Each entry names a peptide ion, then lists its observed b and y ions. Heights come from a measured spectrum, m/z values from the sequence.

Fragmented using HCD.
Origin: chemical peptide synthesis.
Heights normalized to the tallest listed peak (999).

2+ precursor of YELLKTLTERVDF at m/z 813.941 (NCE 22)
166.086 14 y1
281.113 17 y2
293.113 246 b2
406.197 470 b3
519.281 237 b4
536.283 55 y4
554.803 64 y9++
611.346 111 y10++
624.353 131 b10++
647.376 98 b5
665.325 71 y5
667.888 461 y11++
673.888 327 b11++
731.401 999 b12++
732.409 75 y12++
748.424 106 b6
766.373 205 y6
861.508 95 b7
879.457 165 y7
962.556 29 b8
980.505 534 y8
1091.598 37 b9
1108.600 269 y9
1334.768 38 y11

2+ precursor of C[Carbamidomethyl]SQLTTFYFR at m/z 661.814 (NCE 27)
175.119 61 y1
248.070 198 b2
322.187 106 y2
376.129 432 b3
485.251 170 y3
489.213 149 b4
538.282 14 y8++
581.798 12 y9++
590.260 40 b5
632.319 219 y4
691.308 6 b6
733.367 433 y5
834.414 999 y6
838.376 5 b7
947.499 649 y7
1001.440 11 b8
1075.557 404 y8
1162.589 112 y9

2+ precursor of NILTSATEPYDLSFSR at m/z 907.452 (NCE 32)
175.119 124 y1
228.134 739 b2
341.218 351 b3
442.266 94 b4
496.251 139 y4
609.336 450 y5
643.307 73 y11++
724.362 60 y6
984.479 999 y8
1113.521 243 y9
1214.569 410 y10
1285.606 246 y11
1372.638 321 y12
1473.686 340 y13
1586.770 114 y14

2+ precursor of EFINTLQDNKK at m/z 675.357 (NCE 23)
147.113 191 y1
275.208 73 y2
277.118 844 b2
389.251 231 y3
390.202 208 b3
423.738 17 y7++
480.759 270 y8++
504.278 203 y4
537.301 999 y9++
605.293 123 b5
610.835 361 y10++
632.336 368 y5
718.377 63 b6
745.420 383 y6
846.468 386 y7
960.511 837 y8
1073.595 294 y9
1203.600 46 b10

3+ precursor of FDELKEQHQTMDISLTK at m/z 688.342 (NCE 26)
147.113 437 y1
248.160 413 y2
263.103 765 b2
392.145 410 b3
505.229 134 b4
514.246 461 b8++
561.361 203 y5
578.275 866 b9++
587.300 163 y10++
715.851 223 y12++
751.833 175 b12++
779.898 655 y13++
807.428 225 y7
836.440 665 y14++
851.891 171 b14++
890.425 314 b7
900.962 604 y15++
908.476 999 y8
958.475 732 y16++
1036.534 414 y9

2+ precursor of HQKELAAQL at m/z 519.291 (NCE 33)
132.102 350 y1
260.160 336 y2
266.125 621 b2
318.677 76 b5++
331.198 127 y3
354.195 316 b6++
389.714 354 b7++
394.220 95 b3
453.743 445 b8++
523.262 157 b4
636.346 396 b5
707.383 688 b6
772.456 170 y7
778.421 999 b7
900.515 86 y8
906.479 138 b8

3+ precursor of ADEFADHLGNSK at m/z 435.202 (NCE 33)
147.113 757 y1
187.071 770 b2
234.145 353 y2
328.180 442 y6++
348.188 156 y3
385.693 234 y7++
405.209 788 y4
421.212 676 y8++
494.746 999 y9++
518.293 597 y5
559.267 212 y10++
616.781 289 y11++
655.352 429 y6
770.379 465 y7
841.416 615 y8
988.485 110 y9

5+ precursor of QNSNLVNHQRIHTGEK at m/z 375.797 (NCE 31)
147.113 999 y1
217.616 67 y4++
243.109 301 b2
276.155 75 y2
286.145 53 y5++
330.141 126 b3
333.177 550 y3
369.200 716 y9+++
407.215 945 y10+++
420.738 214 y7++
434.225 677 y4
440.237 334 y11+++
444.184 407 b4
484.767 743 y8++
553.297 627 y9++
557.268 257 b5
571.283 251 y5
610.318 605 y10++
659.852 199 y11++
684.367 79 y6

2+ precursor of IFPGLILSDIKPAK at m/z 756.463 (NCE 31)
147.113 38 y1
218.150 21 y2
261.160 101 b2
315.203 274 y3
415.234 27 b4
436.266 13 y8++
443.298 77 y4
492.808 13 y9++
528.318 50 b5
549.350 27 y10++
556.382 111 y5
577.861 33 y11++
626.387 999 y12++
641.402 33 b6
671.409 60 y6
699.921 105 y13++
754.486 9 b7
758.441 263 y7
871.525 350 y8
956.545 10 b9
984.609 202 y9
1097.693 37 y10
1154.714 84 y11
1251.767 240 y12

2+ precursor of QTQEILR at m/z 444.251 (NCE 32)
175.119 652 y1
230.114 164 b2
288.203 999 y2
329.698 13 y5++
401.287 775 y3
530.330 987 y4
658.388 890 y5
759.436 284 y6